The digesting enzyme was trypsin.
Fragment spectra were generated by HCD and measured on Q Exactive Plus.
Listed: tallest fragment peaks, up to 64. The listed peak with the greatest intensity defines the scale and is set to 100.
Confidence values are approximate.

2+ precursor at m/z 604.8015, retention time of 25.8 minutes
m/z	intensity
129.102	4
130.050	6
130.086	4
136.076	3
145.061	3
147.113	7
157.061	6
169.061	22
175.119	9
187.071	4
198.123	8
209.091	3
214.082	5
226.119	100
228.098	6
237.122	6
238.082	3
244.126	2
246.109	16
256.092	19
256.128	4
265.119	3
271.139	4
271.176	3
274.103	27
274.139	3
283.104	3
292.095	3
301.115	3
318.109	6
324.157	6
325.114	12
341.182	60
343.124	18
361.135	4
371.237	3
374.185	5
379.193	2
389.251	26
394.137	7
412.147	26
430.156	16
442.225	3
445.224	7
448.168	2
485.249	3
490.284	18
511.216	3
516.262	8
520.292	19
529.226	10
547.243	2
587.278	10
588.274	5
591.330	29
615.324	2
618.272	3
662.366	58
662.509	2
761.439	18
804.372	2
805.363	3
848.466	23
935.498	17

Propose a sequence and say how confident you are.
1. [+42.0106]-SGSSSVAAMK[+114.0429]K (confidence 0.99)

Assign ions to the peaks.
129.102 -> y1-H2O, 130.050 -> b1, 130.086 -> y1-NH3, 145.061 -> int GS, 147.113 -> y1, 169.061 -> b2-H2O, 187.071 -> b2, 246.109 -> a3, 256.092 -> b3-H2O, 256.128 -> int SSV-H2O, 274.103 -> b3, 274.139 -> int SSV, 343.124 -> b4-H2O, 361.135 -> b4, 374.185 -> int MK[+114.0429], 389.251 -> y2, 430.156 -> b5-H2O, 445.224 -> int AMK[+114.0429], 448.168 -> b5, 516.262 -> int AAMK[+114.0429], 520.292 -> y3, 529.226 -> b6-H2O, 591.330 -> y4, 618.272 -> b7, 662.366 -> y5, 761.439 -> y6, 848.466 -> y7, 935.498 -> y8

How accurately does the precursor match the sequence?
Referenced to the computed m/z of 604.8006, the error is +1.5 ppm.

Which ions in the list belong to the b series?
b1, b2, b3, b4, b5 and b7.

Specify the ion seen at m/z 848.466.
Identity of m/z 848.466: y7 - the last 7 residues (SVAAMKK), charge 1+.